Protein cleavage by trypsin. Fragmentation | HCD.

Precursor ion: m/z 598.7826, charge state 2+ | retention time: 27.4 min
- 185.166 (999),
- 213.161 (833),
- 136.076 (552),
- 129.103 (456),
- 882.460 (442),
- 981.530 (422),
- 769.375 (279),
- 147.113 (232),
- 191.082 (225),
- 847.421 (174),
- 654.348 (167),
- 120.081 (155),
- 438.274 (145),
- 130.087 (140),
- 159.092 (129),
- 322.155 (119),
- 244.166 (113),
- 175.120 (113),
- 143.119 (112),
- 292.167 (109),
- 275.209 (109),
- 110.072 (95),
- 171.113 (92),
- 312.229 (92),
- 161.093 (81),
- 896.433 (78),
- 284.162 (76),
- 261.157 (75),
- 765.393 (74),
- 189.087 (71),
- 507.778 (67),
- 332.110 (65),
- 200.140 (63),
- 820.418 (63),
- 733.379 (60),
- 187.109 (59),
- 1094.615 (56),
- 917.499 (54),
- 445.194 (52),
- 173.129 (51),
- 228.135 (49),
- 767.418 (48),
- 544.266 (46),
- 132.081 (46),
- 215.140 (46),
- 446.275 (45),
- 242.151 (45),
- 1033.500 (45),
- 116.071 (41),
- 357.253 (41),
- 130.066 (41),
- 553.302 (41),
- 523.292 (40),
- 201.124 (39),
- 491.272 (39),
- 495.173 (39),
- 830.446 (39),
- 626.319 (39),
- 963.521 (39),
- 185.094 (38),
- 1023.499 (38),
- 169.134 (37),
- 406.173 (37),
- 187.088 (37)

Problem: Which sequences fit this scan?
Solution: YWNDQETLK [secure]

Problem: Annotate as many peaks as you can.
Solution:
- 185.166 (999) [?],
- 213.161 (833) [?],
- 136.076 (552) [imm. Y],
- 129.103 (456) [y1-H2O],
- 882.460 (442) [?],
- 981.530 (422) [?],
- 769.375 (279) [?],
- 147.113 (232) [y1],
- 191.082 (225) [?],
- 847.421 (174) [y7],
- 654.348 (167) [?],
- 120.081 (155) [?],
- 438.274 (145) [?],
- 130.087 (140) [y1-NH3],
- 159.092 (129) [imm. W],
- 322.155 (119) [a2],
- 244.166 (113) [?],
- 175.120 (113) [?],
- 143.119 (112) [?],
- 292.167 (109) [?],
- 275.209 (109) [?],
- 110.072 (95) [?],
- 171.113 (92) [?],
- 312.229 (92) [?],
- 161.093 (81) [?],
- 896.433 (78) [?],
- 284.162 (76) [?],
- 261.157 (75) [?],
- 765.393 (74) [?],
- 189.087 (71) [?],
- 507.778 (67) [?],
- 332.110 (65) [?],
- 200.140 (63) [?],
- 820.418 (63) [?],
- 733.379 (60) [y6],
- 187.109 (59) [?],
- 1094.615 (56) [?],
- 917.499 (54) [?],
- 445.194 (52) [?],
- 173.129 (51) [?],
- 228.135 (49) [?],
- 767.418 (48) [?],
- 544.266 (46) [?],
- 132.081 (46) [?],
- 215.140 (46) [?],
- 446.275 (45) [?],
- 242.151 (45) [?],
- 1033.500 (45) [y8],
- 116.071 (41) [?],
- 357.253 (41) [?],
- 130.066 (41) [?],
- 553.302 (41) [?],
- 523.292 (40) [?],
- 201.124 (39) [?],
- 491.272 (39) [?],
- 495.173 (39) [?],
- 830.446 (39) [?],
- 626.319 (39) [?],
- 963.521 (39) [?],
- 185.094 (38) [?],
- 1023.499 (38) [?],
- 169.134 (37) [?],
- 406.173 (37) [?],
- 187.088 (37) [?]

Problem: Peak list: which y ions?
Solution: y1, y6, y7 and y8.

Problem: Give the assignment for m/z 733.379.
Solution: That's y6 at m/z 733.379, in other words the last 6 residues (DQETLK), charge 1+.

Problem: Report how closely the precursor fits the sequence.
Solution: By calculation the m/z is 598.7828, which means an error of -0.3 ppm.